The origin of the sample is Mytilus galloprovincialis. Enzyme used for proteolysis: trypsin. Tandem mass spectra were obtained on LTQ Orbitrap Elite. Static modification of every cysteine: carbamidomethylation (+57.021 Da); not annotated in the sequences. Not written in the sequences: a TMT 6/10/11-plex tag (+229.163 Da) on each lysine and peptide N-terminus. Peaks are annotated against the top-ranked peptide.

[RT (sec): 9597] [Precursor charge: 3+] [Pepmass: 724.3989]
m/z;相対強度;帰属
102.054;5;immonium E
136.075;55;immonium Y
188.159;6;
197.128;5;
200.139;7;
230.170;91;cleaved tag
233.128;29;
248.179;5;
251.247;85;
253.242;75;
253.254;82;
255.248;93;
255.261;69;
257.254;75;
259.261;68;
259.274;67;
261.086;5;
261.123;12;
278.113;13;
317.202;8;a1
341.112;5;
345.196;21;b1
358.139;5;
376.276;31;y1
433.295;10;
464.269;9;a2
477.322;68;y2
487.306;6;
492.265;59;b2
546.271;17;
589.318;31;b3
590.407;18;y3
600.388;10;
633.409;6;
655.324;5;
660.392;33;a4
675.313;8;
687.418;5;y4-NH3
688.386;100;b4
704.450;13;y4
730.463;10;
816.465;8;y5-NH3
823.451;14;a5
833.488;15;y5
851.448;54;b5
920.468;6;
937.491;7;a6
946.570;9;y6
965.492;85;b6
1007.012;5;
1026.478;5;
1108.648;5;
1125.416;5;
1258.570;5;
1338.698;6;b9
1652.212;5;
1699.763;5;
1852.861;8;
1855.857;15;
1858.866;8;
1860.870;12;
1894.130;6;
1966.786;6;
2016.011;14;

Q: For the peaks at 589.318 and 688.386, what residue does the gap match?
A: Delta = 99.068; match: valine (V) (residue mass 99.068).

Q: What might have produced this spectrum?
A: DFPVYNPYLENITK
Probability: 0.99

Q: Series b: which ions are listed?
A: b1, b2, b3, b4, b5, b6 and b9.